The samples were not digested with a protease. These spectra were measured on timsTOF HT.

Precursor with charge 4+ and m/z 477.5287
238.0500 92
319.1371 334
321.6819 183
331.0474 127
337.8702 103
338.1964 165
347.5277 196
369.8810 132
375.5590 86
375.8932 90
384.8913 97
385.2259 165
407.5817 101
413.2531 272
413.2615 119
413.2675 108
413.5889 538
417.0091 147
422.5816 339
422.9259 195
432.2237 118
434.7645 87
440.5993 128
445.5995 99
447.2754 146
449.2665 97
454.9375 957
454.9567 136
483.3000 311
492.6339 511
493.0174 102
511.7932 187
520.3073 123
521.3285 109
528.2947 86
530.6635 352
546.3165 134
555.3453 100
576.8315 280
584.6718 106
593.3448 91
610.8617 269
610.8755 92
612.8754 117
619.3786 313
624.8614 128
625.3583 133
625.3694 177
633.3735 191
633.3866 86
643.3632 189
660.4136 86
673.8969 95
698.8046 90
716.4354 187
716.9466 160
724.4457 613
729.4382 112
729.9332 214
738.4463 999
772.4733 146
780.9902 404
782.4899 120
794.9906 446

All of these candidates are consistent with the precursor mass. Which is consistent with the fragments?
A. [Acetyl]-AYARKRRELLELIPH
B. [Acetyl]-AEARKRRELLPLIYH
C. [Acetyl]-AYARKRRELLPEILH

[Acetyl]-AEARKRRELLPLIYH (B). b and y ions matched in the spectrum: 1 for A, 14 for B and 1 for C.

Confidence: 98%
Peak annotations:
- 319.14: y2
- 432.22: y3
- 321.68: y5++
- 434.76: y7++
- 385.23: y9+++
- 417.01: y13++++
- 449.27: y14++++
- 576.83: b9++
- 384.89: b9+++
- 633.37: b10++
- 422.58: b10+++
- 454.94: b11+++
- 738.45: b12++
- 492.63: b12+++
- 794.99: b13++
- 584.67: b14+++
- 624.86: b10-NH3++
- 729.44: b12-H2O++
- 729.93: b12-NH3++
- 625.36: b10-NH3++ iso1